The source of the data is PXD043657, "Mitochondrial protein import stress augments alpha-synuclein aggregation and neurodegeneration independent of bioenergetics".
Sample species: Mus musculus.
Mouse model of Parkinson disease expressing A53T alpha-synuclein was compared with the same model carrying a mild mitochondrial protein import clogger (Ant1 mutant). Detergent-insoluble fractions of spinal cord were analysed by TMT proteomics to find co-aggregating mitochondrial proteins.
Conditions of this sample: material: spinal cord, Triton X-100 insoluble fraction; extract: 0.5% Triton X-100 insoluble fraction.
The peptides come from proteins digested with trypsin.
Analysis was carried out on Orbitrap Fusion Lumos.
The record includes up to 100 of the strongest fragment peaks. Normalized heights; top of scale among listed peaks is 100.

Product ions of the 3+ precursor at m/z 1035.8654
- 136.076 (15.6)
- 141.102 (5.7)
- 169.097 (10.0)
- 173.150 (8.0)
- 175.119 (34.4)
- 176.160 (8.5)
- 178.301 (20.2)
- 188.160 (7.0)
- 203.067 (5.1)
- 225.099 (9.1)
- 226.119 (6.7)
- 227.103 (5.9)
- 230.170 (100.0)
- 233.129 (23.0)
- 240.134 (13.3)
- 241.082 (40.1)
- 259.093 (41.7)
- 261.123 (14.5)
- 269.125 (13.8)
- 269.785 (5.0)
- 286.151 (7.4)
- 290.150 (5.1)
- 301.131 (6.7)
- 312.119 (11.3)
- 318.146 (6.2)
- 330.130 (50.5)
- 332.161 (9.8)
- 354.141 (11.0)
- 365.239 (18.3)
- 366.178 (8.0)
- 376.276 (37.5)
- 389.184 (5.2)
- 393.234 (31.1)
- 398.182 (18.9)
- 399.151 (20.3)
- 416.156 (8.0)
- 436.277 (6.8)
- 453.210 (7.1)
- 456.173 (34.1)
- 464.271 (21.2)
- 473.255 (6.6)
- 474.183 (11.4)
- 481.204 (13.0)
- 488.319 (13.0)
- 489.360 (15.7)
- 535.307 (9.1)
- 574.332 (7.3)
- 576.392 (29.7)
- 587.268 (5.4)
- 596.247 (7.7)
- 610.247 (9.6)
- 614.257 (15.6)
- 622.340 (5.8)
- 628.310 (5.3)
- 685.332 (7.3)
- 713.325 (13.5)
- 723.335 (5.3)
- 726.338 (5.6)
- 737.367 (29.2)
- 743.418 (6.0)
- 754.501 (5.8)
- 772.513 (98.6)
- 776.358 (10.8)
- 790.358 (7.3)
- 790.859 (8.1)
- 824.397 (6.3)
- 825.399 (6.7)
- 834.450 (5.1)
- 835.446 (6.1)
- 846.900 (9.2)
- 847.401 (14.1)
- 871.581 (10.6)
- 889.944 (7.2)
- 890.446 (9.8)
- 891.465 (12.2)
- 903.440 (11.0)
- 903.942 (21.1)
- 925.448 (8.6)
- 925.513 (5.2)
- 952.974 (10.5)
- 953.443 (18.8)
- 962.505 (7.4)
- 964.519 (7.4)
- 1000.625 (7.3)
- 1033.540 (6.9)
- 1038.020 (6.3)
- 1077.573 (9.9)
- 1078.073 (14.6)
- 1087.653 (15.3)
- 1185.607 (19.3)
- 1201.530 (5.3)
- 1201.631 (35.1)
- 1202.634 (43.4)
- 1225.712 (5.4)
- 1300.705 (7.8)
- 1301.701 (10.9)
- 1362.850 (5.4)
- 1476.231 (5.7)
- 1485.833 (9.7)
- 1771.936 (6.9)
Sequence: (+229.16)-YAASDSEPERDELLVPAAAGPYATVQR (prob. 0.99)
Modifications: a TMT 6/10/11-plex tag on the N-terminus
Elemental formula: C133[13C]4H214N35[15N]O46
Theoretical neutral mass: 3104.5617 Da
Mass error: +4.1 ppm
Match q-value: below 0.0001
Protein: Caskin-1 (Caskin1, Q6P9K8)
Location: 888-914
Organism: Mus musculus
Neutral mass: 3104.574 Da
Peak assignments:
230.170 intact tag
1202.634 y12 isotope
1201.631 y12
175.119 y1
393.234 b1
737.367 b5
464.271 b2
903.942 b14^2+ isotope
953.443 b7
365.239 a1
136.076 Y immonium
847.401 b13^2+ isotope
240.134 internal PAA
891.465 y8
903.440 b14^2+
1301.701 y13 isotope
952.974 b15^2+
332.161 internal PYA
846.900 b13^2+
535.307 b3
925.448 a7
790.859 b12^2+ isotope
1300.705 y13
962.505 y9
286.151 y2-17
574.332 y5
790.358 b12^2+
1033.540 y10
436.277 a2
226.119 internal AGP
825.399 b6 isotope
824.397 b6
318.146 internal GPY
622.340 b4
389.184 internal AGPY
834.450 y7